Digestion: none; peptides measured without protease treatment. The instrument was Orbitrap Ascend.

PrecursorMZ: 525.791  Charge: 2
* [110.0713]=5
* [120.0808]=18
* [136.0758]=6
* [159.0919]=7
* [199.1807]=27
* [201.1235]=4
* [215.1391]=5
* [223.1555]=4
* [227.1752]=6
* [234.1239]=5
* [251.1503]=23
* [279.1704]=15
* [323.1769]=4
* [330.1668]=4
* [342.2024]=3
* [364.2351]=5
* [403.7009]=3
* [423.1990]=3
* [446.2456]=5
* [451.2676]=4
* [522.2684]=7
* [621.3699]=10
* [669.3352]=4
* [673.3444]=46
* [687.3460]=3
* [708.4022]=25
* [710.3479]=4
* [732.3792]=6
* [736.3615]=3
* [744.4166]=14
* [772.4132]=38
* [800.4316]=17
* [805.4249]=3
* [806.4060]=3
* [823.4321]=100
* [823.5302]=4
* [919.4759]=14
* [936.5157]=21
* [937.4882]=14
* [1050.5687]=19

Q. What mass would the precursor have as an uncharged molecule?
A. 1049.567 Da, the result of (m/z minus 1.00728) times 2.

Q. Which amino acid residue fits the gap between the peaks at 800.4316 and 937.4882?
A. A gap of 137.0566 fits histidine (H), residue mass 137.0589.

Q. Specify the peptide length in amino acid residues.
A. It contains 9 residues.

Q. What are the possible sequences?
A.
#1 LHIGDHVFI | 0.99

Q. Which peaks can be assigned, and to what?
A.
110.0713,imm H
120.0808,imm F
223.1555,a2
251.1503,b2
279.1704,y2
364.2351,b3
423.1990,int HIGD
669.3352,y6-H2O
673.3444,b6
687.3460,y6
744.4166,a7
772.4132,b7
800.4316,y7
919.4759,b8
937.4882,y8
1050.5687,precursor

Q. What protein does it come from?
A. Dynactin subunit 5 (DCTN5, Q9BTE1), residues 85 to 93.

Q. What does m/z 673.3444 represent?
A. The ion b6 accounts for m/z 673.3444: the first 6 residues (LHIGDH), charge 1+.